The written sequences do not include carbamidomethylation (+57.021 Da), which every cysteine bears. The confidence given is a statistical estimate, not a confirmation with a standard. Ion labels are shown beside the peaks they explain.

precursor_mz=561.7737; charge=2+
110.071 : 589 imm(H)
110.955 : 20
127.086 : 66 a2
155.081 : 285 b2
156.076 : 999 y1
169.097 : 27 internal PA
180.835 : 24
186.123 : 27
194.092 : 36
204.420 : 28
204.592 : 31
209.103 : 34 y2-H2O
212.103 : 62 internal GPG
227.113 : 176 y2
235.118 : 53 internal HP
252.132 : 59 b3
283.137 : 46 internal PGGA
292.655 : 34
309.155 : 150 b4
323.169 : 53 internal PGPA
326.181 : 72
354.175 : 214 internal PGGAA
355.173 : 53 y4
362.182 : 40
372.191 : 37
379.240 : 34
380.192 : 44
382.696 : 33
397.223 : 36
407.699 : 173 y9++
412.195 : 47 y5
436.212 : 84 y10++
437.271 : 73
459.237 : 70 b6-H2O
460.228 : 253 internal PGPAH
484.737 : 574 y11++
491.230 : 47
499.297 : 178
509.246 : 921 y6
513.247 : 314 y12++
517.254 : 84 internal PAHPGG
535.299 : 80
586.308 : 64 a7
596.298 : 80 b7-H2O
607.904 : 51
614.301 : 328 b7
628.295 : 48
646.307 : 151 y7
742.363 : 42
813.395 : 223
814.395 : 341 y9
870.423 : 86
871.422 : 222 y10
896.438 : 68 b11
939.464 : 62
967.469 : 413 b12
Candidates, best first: {"PGPGPAHPGGAAH": 0.99}
Modifications: none | Molecular formula: C49H71N17O14 | Precursor mass error: -3.4 ppm | From protein: AT-rich interactive domain-containing protein 3A (ARID3A, Q99856)

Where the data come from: organism=Homo sapiens. Fragmented using HCD.